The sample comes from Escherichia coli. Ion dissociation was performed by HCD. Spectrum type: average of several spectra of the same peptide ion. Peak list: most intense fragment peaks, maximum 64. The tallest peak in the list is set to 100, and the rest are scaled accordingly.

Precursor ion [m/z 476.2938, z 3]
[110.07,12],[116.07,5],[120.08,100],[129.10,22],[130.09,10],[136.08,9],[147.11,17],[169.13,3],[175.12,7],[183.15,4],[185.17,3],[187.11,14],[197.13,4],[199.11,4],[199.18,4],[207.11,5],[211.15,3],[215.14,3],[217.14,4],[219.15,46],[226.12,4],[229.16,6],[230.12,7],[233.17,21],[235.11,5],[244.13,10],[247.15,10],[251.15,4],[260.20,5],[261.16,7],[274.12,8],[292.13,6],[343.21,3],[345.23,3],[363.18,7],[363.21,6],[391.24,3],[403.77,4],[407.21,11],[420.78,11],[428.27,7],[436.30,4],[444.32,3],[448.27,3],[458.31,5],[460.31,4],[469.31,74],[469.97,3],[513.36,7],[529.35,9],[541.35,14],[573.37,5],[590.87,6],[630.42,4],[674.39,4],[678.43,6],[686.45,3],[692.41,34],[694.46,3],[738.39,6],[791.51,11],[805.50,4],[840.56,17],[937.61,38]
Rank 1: VFSGVPPIKELLK - 0.99
Modifications: none
Theoretical neutral mass: 1425.8595 Da
Matched intensity: 62%
Backbone bonds with an ion: 6 of 12
Taxon: Escherichia coli
Order taken from the database: V1-F2, S3-V5, P7-I8, K9-L11
Ions assigned:
y1+	147.11
y2+	260.20
y5+	630.42
y7+	840.56
y7++	420.78
y8+	937.61
y8++	469.31
y11++	590.87
b2+	247.15
y1-H2O+	129.10
y1-NH3+	130.09
y8-H2O++	460.31
a2+	219.15
int VP-CO	169.13
int PI-CO	183.15
int VP	197.13
int FS-CO	207.11
int PI	211.15
int SGV-H2O	226.12
int FS	235.11
int SGV	244.13
int FSG-H2O	274.12
int FSG	292.13
int PPIK	436.30
int PPIKEL	678.43
int PIKELL	694.46
Imm-F	120.08